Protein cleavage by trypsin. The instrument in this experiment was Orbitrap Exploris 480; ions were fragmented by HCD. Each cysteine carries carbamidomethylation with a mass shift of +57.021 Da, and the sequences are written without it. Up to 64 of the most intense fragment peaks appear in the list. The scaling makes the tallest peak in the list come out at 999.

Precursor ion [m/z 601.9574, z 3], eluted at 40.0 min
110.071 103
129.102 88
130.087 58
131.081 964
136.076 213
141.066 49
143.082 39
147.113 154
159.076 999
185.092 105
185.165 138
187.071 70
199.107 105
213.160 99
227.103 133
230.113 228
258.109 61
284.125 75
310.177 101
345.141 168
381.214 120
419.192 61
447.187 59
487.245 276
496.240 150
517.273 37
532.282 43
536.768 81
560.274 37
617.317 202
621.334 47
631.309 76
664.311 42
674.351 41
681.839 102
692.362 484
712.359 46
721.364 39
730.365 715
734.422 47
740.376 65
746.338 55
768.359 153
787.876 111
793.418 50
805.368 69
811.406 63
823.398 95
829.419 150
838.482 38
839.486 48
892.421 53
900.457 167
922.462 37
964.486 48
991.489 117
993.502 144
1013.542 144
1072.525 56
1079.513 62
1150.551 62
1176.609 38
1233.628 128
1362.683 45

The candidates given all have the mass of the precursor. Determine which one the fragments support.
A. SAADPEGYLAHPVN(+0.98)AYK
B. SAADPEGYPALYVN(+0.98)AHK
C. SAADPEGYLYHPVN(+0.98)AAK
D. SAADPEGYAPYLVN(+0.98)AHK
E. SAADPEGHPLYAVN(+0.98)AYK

Candidate A.

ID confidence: firm, 99%
Peak identities:
110.071: imm H
129.102: y1-H2O
130.087: y1-NH3
131.081: a2
136.076: imm Y
141.066: b2-H2O
143.082: internal-AA
147.113: y1
159.076: b2
187.071: internal-AD
199.107: internal-PE-CO
227.103: internal-PE
230.113: b3
258.109: internal-AAD
284.125: internal-ADP
310.177: y2
345.141: b4
381.214: y3
447.187: internal-PEGY
496.240: y4
560.274: internal-PEGYL
617.317: y11^2
631.309: internal-PEGYLA
681.839: y12^2
692.362: y6
721.364: y13-H2O^2
730.365: y13^2
787.876: y14^2
823.398: y15^2
829.419: y7
900.457: y8
1013.542: y9
1176.609: y10
1233.628: y11